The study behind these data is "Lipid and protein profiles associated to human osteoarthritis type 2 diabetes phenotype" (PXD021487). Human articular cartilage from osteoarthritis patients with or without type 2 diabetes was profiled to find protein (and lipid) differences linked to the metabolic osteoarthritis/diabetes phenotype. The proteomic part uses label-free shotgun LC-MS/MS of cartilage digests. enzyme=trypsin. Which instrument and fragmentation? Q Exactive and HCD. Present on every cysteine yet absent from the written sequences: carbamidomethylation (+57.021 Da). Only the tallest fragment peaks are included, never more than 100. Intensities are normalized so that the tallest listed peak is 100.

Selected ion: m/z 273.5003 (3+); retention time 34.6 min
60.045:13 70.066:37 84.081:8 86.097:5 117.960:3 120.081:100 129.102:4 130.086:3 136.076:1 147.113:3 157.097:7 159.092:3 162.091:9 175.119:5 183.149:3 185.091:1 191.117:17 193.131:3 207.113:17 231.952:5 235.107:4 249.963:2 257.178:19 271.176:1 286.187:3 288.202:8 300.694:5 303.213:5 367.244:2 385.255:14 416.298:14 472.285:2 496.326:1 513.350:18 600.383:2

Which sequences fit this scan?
{"AFSPLRK": "very strong, 99%"}

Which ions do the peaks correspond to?
147.113,y1 +K
303.213,y2 +R
416.298,y3 +L
513.350,y4 +P
257.178,y4^2
600.383,y5 +S
300.694,y5^2
129.102,y1-H2O
130.086,y1-NH3
286.187,y2-NH3
496.326,y4-NH3
191.117,a2
157.097,int SP-CO
185.091,int SP
207.113,int FS-CO
235.107,int FS
367.244,int PLR
60.045,S immonium
70.066,P immonium
84.081,K-NH3 immonium
86.097,L/I immonium
120.081,F immonium

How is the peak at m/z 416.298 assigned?
The peak at m/z 416.298 is y3: the last 3 residues (LRK), charge 1+.

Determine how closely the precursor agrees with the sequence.
The calculated m/z equals 273.5010; accordingly, the error equals -2.4 ppm.

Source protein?
Biglycan (BGN, P21810), residues 133 to 139.